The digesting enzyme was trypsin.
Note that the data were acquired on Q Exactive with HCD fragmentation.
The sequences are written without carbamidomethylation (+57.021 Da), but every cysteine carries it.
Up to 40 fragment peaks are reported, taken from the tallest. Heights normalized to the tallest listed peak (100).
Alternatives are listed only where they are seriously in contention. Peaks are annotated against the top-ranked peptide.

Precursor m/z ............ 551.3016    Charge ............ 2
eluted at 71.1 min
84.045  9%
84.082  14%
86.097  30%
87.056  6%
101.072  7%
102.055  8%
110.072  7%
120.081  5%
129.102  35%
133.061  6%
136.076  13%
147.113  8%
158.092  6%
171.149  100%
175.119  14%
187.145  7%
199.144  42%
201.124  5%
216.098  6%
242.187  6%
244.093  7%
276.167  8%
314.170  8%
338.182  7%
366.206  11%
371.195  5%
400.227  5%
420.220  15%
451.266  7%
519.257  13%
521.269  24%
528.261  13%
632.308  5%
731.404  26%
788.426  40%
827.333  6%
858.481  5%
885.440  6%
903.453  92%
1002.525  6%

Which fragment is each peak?
175.119 (y1); 276.167 (y2); 420.220 (y4); 521.269 (y5); 731.404 (y7); 366.206 (y7++); 788.426 (y8); 903.453 (y9); 1002.525 (y10); 199.144 (b2); 314.170 (b3); 371.195 (b4); 158.092 (y1-NH3); 885.440 (y9-H2O); 171.149 (a2); 86.097 (L/I immonium)

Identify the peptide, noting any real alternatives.
VVDGPITGSTR
Confidence: high, 99%
Other contenders: -

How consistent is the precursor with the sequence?
Calc. m/z 551.2986, error +5.5 ppm.

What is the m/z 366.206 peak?
m/z 366.206 is due to y7++, that is, the last 7 residues (PITGSTR), charge 2+.

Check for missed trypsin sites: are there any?
Zero missed sites.

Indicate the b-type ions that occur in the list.
b2, b3 and b4.